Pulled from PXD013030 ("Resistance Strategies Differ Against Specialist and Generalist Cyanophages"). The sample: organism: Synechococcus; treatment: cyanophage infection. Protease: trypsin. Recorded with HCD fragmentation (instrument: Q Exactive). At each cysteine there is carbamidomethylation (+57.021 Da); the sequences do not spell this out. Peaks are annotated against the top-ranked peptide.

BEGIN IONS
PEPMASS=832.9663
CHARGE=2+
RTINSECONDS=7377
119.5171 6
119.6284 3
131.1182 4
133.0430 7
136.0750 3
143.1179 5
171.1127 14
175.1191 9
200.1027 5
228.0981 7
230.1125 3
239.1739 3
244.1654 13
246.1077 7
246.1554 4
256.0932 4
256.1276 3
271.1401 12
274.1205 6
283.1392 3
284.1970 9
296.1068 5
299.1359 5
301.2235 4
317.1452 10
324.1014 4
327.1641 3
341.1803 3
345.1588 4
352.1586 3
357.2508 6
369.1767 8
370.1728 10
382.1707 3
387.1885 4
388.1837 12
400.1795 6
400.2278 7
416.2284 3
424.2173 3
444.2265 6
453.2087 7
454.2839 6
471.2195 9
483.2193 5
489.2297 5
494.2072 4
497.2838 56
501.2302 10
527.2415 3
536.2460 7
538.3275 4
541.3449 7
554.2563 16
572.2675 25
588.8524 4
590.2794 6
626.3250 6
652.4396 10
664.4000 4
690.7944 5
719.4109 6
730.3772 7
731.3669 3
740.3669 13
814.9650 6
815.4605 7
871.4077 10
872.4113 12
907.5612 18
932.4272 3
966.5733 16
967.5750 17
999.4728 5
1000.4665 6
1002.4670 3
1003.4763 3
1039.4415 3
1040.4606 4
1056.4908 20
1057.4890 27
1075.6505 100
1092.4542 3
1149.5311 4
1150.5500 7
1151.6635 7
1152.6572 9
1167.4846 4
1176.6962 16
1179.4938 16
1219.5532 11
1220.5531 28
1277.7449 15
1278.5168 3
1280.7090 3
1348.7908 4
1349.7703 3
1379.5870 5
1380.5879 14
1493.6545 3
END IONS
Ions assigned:
244.17	y2 +PK
357.25	y3 +L
652.44	y6 +PVV
907.56	y9 +PSA
454.28	y9^2
1075.65	y11 +PA
538.33	y11^2
1176.70	y12 +T
588.85	y12^2
1277.74	y13 +T
1348.79	y14 +A
246.11	b3 +SSA
317.15	b4 +A
388.18	b5 +A
489.23	b6 +T
590.28	b7 +T
228.10	b3-H2O
299.14	b4-H2O
370.17	b5-H2O
471.22	b6-H2O
572.27	b7-H2O
230.11	int(SAA)
256.13	int(APS)
327.16	int(APSA)
424.22	int(PAPSA)
Assignment: SSAAATTPAPSAPVVLPK
Match confidence: 99%
Other candidates: -
Monoisotopic mass: 1663.9145 Da
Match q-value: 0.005
Neutral mass: 1663.918 Da
Specificity: one end was not made by the enzyme